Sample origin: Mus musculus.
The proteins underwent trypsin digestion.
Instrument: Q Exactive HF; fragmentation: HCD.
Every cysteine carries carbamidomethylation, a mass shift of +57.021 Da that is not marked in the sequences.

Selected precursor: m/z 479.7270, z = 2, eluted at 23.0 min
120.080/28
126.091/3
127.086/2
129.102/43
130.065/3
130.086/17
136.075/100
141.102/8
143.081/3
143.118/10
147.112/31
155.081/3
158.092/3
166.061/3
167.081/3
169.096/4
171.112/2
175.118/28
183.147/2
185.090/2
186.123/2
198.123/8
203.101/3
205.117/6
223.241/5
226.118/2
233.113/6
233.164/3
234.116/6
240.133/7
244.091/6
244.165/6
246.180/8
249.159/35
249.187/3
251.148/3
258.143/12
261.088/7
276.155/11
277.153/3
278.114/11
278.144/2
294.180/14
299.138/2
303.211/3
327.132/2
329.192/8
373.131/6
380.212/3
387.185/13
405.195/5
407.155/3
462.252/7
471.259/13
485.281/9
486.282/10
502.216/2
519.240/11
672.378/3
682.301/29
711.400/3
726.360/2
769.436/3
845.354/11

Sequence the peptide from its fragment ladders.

Neutral precursor mass: 957.439 Da, from m/z 479.7270 at charge 2+.

y-ion ladder, read starting at the C-terminus, from H2O plus a proton (19.018):
y1 147.112: +128.094 = K
y2 276.155: +129.043 = E
y3 405.195: +129.040 = E
y4 519.240: +114.045 = N
y5 682.301: +163.061 = Y
y6 845.354: +163.053 = Y
Going from the last y ion to the whole peptide (MH+): 113.09 = L/I

LYYNEEK, calculated mass 957.444 Da, is the peptide that was matched. The masses do not tell L from I, so that choice is not read from the ladders.

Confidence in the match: near certain
Ion assignments:
y1-H2O 129.102
y1-NH3 130.086
imm Y 136.075
y1 147.112
internal-NE 244.091
a2 249.159
y2-H2O 258.143
y2 276.155
b2 277.153
internal-YN 278.114
internal-YY-CO 299.138
internal-YY 327.132
internal-NEE 373.131
y3-H2O 387.185
y3 405.195
internal-YNE 407.155
y4-NH3 502.216
y4 519.240
y5 682.301
y6 845.354